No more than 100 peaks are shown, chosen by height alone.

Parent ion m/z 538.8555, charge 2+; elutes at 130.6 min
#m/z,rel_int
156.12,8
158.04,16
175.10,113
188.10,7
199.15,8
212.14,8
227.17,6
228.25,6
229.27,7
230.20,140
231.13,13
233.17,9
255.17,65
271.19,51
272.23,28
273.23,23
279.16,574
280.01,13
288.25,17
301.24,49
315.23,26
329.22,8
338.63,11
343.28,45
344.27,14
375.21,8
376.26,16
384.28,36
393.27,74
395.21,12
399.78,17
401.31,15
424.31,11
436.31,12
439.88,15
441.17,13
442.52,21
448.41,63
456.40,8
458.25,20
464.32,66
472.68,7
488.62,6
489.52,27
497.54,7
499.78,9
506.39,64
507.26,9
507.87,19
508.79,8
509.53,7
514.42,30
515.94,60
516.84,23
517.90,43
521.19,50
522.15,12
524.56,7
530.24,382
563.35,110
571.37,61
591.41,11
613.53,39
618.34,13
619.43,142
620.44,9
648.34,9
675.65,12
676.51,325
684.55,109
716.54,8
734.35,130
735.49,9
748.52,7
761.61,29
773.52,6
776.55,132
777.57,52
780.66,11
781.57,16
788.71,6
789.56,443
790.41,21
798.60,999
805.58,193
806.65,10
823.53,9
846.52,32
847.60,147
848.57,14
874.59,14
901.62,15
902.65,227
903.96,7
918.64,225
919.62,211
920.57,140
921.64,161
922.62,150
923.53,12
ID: (tmt)-AYVLLLR (0.99)
Elemental formula: C49[13C]4H90N11[15N]O11
Calculated mass: 1075.6957 Da
Error: +0.7 ppm
Share of listed intensity explained: 31%
Cleavages seen: 6 of 6
Protein: Protein timeless homolog (TIMELESS, Q9UNS1)
Location: 706-712
What each peak is: 175.10 is y(1) +R, 514.42 is y(4) +LLL, 613.53 is y(5) +V, 776.55 is y(6) +Y, 301.24 is b(1) +(tmt)-A, 464.32 is b(2) +Y, 563.35 is b(3) +V, 676.51 is b(4) +L, 789.56 is b(5) +L, 902.65 is b(6) +L, 271.19 is y(2)-NH3, 384.28 is y(3)-NH3, 761.61 is a(5), 530.24 is prec-H2O^2, 777.57 is y(6) isotope, 790.41 is b(5) isotope

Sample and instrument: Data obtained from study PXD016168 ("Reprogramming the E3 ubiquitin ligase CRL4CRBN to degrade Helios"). The sample was prepared from Homo sapiens. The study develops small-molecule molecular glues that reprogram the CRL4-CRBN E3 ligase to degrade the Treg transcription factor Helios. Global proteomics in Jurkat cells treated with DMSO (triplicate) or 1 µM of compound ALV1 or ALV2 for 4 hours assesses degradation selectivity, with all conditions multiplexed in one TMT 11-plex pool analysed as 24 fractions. The sample: run type: fraction series; strain: Jurkat; material: cells; health: T-cell acute lymphoblastic leukemia cell line; time: 4 hours; tmt channels: vehicle (DMSO) x3, ALV1 1 µM, ALV2 1 µM; fraction: 8. The protease used was trypsin. The mass spectrometer used was Orbitrap Fusion Lumos, with CID as the fragmentation method. Fragment m/z values are accurate only to about 0.5.